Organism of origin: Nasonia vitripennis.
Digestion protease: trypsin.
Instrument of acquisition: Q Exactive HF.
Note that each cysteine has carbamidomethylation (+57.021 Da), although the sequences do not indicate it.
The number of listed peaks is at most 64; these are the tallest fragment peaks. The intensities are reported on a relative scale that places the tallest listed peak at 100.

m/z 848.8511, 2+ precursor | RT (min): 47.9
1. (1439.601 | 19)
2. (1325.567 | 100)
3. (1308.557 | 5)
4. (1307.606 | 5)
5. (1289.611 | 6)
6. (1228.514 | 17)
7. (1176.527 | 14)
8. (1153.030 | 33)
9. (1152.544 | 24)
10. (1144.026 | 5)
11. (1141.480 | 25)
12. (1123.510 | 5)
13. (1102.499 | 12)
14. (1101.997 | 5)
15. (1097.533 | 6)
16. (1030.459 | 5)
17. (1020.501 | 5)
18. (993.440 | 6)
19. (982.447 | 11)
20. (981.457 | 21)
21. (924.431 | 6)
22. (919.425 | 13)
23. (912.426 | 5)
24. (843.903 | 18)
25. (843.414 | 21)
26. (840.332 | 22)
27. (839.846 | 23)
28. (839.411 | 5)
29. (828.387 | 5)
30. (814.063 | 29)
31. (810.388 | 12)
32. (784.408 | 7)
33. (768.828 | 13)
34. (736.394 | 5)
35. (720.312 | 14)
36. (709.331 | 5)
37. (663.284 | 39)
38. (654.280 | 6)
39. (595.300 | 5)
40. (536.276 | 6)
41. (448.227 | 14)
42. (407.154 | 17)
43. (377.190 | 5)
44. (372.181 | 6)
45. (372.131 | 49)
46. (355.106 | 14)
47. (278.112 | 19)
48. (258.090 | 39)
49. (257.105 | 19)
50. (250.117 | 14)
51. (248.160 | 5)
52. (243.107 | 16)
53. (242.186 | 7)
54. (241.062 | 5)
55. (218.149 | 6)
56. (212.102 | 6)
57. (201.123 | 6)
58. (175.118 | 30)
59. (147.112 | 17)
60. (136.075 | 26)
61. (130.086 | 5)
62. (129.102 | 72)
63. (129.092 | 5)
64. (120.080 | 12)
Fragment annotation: 120.080 (imm(F)); 175.118 (y1); 212.102 (int(PN)); 258.090 (b2); 355.106 (b3-NH3); 372.131 (b3); 377.190 (y2); 448.227 (y3); 595.300 (y4); 654.280 (y11-H2O++); 663.284 (y11++); 709.331 (y5); 720.312 (y12++); 768.828 (y13++); 810.388 (y6); 839.846 (prec-H2O++); 840.332 (prec-NH3++); 924.431 (y7); 981.457 (y8); 1141.480 (y9); 1228.514 (y10); 1308.557 (y11-NH3); 1325.567 (y11); 1439.601 (y12)
Leading candidate: CPNPSCGNTNFAW[Oxidation]R
Match confidence: very likely
PTMs: oxidation on W13
Bonds covered: 13 of 13
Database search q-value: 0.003
Observed mass: 1695.688 Da
Order taken from the database: none